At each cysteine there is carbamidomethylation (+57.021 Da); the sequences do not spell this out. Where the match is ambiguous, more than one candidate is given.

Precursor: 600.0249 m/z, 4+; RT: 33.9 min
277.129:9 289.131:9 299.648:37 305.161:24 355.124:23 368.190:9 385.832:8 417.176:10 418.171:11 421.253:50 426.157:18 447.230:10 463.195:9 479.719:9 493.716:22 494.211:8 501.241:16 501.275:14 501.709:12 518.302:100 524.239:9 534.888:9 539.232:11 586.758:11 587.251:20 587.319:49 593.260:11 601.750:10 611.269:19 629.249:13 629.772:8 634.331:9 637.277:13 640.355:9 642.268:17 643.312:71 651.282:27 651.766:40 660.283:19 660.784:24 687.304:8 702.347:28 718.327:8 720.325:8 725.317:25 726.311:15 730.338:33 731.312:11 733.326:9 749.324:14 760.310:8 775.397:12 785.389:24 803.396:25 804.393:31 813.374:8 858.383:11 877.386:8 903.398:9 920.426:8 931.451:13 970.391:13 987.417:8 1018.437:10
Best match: [Gln->pyro-Glu]-QENAVSHHTWEFQTSNPVFR
Estimated confidence: high, 90%
Mods: cyclisation to pyroglutamate on the N-terminus
Monoisotopic mass: 2396.0934 Da
Explained intensity: 38%
Backbone bonds with an ion: 9 of 19
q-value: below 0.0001
Neutral mass: 2396.070 Da
Ion assignments:
  518.30 y4
  421.25 y3
  651.77 b11 2+
  702.35 y6-NH3
  725.32 b12 2+
  803.40 y7-NH3
  305.16 y2-NH3
  355.12 b3
  587.25 b10 2+
  426.16 b4
  501.28 y4-NH3
  749.32 b7
  970.39 b9-NH3
  931.45 y8-NH3
  731.31 b7-H2O
  463.20 internal-WEF
  987.42 b9
  494.21 b9 2+

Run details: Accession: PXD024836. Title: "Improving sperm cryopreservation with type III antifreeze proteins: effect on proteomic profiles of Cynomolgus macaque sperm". Sample details: organism: Macaca fascicularis; material: sperm. Proteins were subjected to digestion with trypsin. Measured on timsTOF Pro.